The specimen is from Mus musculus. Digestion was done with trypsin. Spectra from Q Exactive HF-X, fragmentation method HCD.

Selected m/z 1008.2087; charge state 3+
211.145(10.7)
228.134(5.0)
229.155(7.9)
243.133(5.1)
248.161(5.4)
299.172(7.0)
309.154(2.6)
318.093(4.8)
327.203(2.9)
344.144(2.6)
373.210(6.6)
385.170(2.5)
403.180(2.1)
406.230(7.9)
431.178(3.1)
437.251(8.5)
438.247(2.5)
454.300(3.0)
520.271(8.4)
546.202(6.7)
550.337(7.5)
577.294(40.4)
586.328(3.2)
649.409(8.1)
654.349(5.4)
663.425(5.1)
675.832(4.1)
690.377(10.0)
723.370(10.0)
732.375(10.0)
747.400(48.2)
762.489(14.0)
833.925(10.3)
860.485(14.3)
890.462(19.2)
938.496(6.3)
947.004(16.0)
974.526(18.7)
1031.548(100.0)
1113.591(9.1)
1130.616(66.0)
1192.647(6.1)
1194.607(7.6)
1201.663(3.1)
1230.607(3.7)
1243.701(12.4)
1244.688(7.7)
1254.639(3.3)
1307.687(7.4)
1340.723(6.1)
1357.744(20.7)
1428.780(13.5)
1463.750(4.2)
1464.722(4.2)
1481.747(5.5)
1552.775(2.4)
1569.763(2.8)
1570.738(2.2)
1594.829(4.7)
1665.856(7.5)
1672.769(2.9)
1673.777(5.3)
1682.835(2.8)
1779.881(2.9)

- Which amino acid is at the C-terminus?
  Lysine [K].

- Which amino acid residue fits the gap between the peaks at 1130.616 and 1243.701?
  The residue matching the gap of 113.085 is leucine or isoleucine (L/I), residue mass 113.084.

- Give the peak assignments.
  y2	248.161
y4	406.230
y5	520.271
y6	577.294
y7	690.377
y8	747.400
y9	860.485
y10	974.526
y11	1031.548
y12	1130.616
y13	1243.701
y14	1357.744
y15	1428.780
b2	211.145
b5	550.337
b6	663.425
b7	762.489
b11	1192.647
b12	1307.687
b12++	654.349
b14	1481.747
b15	1594.829
b16	1665.856
b17++	890.462
b18++	947.004
y12-NH3	1113.591
y14-NH3	1340.723
b14-H2O	1463.750
b14-NH3	1464.722
b14-H2O++	732.375
b18-NH3++	938.496
int NL	228.134
int LAN	299.172
int PPN	309.154
int SDD	318.093
int NLV	327.203
int DDL	344.144
int LDSS	403.180
int SDDL	431.178
int PPNK	437.251

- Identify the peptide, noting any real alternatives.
  LPPNKLVSDDLDSSLANLVGNLGIGNGTTK
Confidence in the match: almost certain

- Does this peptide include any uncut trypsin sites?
  No cut occurred after K5, so the count is 1.